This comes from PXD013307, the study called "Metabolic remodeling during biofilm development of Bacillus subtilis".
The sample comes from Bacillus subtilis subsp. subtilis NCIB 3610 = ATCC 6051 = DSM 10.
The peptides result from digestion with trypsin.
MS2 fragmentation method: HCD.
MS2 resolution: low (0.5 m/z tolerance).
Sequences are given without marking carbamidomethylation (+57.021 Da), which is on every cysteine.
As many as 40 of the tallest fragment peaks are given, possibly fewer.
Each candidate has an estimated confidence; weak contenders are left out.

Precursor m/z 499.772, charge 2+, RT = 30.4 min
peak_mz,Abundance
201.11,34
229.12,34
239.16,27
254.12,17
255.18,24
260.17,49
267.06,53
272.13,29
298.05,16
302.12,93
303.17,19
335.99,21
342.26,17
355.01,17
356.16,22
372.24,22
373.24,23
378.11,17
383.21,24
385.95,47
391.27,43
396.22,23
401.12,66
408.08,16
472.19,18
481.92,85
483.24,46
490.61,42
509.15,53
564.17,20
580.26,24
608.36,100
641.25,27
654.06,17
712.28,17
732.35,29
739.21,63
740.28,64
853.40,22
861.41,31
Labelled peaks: y(2) at 260.17; y(3) at 391.27; y(5)^2 at 302.12; y(6) at 732.35; y(7) at 861.41; b(2) at 267.06; b(3) at 396.22; b(4) at 509.15; b(4)^2 at 255.18; b(5) at 608.36; b(6) at 739.21; y(3)-H2O at 373.24; b(3)-H2O at 378.11; a(2) at 239.16; precursor-H2O^2 at 490.61
Best candidate: HEELVMLK 0.99
Theoretical neutral mass: 997.5267 Da
Matched intensity: 47%
Backbone bonds with an ion: 6 of 7
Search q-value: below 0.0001
Species: Bacillus subtilis
Stretches of unproven order: L7-K8